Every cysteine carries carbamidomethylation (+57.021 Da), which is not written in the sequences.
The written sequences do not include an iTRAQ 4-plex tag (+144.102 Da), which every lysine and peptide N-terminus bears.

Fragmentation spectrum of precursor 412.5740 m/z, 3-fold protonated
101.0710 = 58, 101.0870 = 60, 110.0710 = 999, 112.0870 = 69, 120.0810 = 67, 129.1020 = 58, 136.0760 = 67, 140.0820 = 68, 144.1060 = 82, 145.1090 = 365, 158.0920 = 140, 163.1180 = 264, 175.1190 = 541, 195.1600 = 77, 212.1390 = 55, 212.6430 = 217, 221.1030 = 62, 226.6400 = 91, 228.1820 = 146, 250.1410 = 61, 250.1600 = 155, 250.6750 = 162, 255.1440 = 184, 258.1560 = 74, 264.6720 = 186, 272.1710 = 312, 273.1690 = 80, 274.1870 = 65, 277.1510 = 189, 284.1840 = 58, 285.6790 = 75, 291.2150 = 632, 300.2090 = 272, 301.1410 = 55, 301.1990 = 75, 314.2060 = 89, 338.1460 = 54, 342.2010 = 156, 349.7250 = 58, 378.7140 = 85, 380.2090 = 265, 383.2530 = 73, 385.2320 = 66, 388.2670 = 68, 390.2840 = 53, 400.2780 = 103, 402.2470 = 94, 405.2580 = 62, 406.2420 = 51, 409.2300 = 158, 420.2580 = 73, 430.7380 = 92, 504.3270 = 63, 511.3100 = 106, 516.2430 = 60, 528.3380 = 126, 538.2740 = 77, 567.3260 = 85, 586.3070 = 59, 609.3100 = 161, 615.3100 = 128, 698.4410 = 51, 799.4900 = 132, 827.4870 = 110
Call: RVQVAEHPR 99%
PTMs: only the fixed ones; Molecular formula: C50[13C]3H90N19[15N]O14; Theoretical neutral mass: 1234.7016 Da; Precursor error: -1.2 ppm; Cleavages seen: 7 of 8; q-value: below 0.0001; Source protein: N-acetylgalactosamine kinase (Galk2, Q68FH4); Measured neutral mass: 1234.700 Da
Peak identities:
immonium Q	101.0710
immonium H	110.0710
immonium R-NH3	112.0870
whole tag	145.1090
y1-NH3	158.0920
y1	175.1190
y2-NH3	255.1440
b3++	264.6720
y2	272.1710
b4++	314.2060
int. AEH	338.1460
b5++	349.7250
b2-NH3	383.2530
b2	400.2780
y3	409.2300
b3-NH3	511.3100
b3	528.3380
y4	538.2740
y5	609.3100
b5	698.4410
a6	799.4900
b6	827.4870

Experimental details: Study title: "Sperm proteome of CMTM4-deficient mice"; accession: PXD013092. Source species: Mus musculus. Cleaved with trypsin. MS used: Q Exactive.